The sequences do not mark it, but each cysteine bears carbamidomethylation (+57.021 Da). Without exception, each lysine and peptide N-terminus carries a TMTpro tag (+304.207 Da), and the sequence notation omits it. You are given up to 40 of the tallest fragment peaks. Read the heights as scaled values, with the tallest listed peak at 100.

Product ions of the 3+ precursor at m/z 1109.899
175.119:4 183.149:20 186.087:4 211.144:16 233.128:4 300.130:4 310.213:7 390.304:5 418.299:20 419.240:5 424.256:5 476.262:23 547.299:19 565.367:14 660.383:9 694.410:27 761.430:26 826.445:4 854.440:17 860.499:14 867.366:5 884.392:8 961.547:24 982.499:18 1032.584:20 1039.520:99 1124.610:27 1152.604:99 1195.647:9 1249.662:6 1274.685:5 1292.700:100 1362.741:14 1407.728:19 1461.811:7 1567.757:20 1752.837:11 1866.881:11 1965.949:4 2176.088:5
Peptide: IFECQGLPIVNGQCDPYATVTLAGPFR [firm]
Modifications: only the fixed ones; Formula: C143[13C]7H232N36[15N]2O43S2; Share of listed intensity explained: 98%; Bond coverage: 24 of 26; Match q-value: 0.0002; Protein match: Ras GTPase-activating protein 3 (Rasa3, Q9QYJ2); Location: 151-177; Species: Rattus norvegicus
Ions assigned:
m/z 1292.700: y12
m/z 1152.604: b7
m/z 1039.520: b6
m/z 1124.610: a7
m/z 694.410: b3
m/z 761.430: y7
m/z 961.547: y9
m/z 476.262: y4
m/z 1567.757: y14
m/z 1032.584: y10
m/z 418.299: b1
m/z 183.149: internal LP-CO
m/z 1407.728: y13
m/z 547.299: y5
m/z 982.499: b5
m/z 854.440: b4
m/z 211.144: internal LP
m/z 1362.741: b9
m/z 565.367: b2
m/z 860.499: y8
m/z 1866.881: y17
m/z 1752.837: y16
m/z 660.383: y6
m/z 1195.647: y11
m/z 1461.811: b10
m/z 310.213: internal PIV
m/z 1249.662: b8
m/z 1274.685: y12-H2O
m/z 2176.088: y20
m/z 424.256: internal PIVN
m/z 419.240: y3
m/z 390.304: a1
m/z 175.119: y1
m/z 300.130: internal NGQ
m/z 826.445: a4
m/z 186.087: internal QG
m/z 1965.949: y18

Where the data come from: Species: Rattus norvegicus. Sample conditions: material: hippocampus; time: young adult (8 weeks old at start); tmt mix: ethanol gavage and water gavage rats; fraction: 10. The protease used was trypsin. The instrument used was Q Exactive HF.